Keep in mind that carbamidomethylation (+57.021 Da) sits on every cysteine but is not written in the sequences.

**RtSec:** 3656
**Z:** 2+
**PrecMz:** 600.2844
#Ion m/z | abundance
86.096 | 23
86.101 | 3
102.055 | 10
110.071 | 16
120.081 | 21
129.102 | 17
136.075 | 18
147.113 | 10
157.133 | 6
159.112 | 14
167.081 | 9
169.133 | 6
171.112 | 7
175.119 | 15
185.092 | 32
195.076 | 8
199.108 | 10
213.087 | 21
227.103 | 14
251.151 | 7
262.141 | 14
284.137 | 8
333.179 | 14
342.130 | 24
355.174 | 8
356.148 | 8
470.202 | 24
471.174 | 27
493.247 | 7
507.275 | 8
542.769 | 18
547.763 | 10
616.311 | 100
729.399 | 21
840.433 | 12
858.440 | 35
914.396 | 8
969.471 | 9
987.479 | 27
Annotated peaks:
| m/z | ion |
|---|---|
| 147.113 | y(1) +K |
| 262.141 | y(2) +D |
| 333.179 | y(3) +A |
| 616.311 | y(5) +PW |
| 729.399 | y(6) +I |
| 858.440 | y(7) +E |
| 987.479 | y(8) +E |
| 542.769 | y(9)^2 +P |
| 213.087 | b(2) +DP |
| 342.130 | b(3) +E |
| 471.174 | b(4) +E |
| 129.102 | y(1)-18 |
| 840.433 | y(7)-18 |
| 969.471 | y(8)-18 |
| 195.076 | b(2)-18 |
| 185.092 | a(2) |
| 199.108 | internal PE-28 |
| 227.103 | internal PE |
| 356.148 | internal PEE |
| 470.202 | internal PWAD |
| 86.096 | imm(L/I) |
| 102.055 | imm(E) |
Top hit: DPEEIPWADK
Estimated probability: 0.99
Close rivals: none in contention
Molecular formula: C54H78N12O19
Calculated mass: 1198.5506 Da
Error: +3.0 ppm
Intensity explained: 74%
Protein: Glyceraldehyde-3-phosphate dehydrogenase GAPDH2 (GAPDH2, A0A125YM60)
Location: 722-731
Organism: Toxoplasma gondii
Measured neutral mass: 1198.554 Da

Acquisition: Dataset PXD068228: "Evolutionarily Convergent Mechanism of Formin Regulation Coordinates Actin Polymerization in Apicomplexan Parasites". This one is from Toxoplasma gondii ME49. Experimental condition: strain: ME49; extract: in-gel tryptic digest. The sample was digested using trypsin. Analysis was carried out on Orbitrap Eclipse.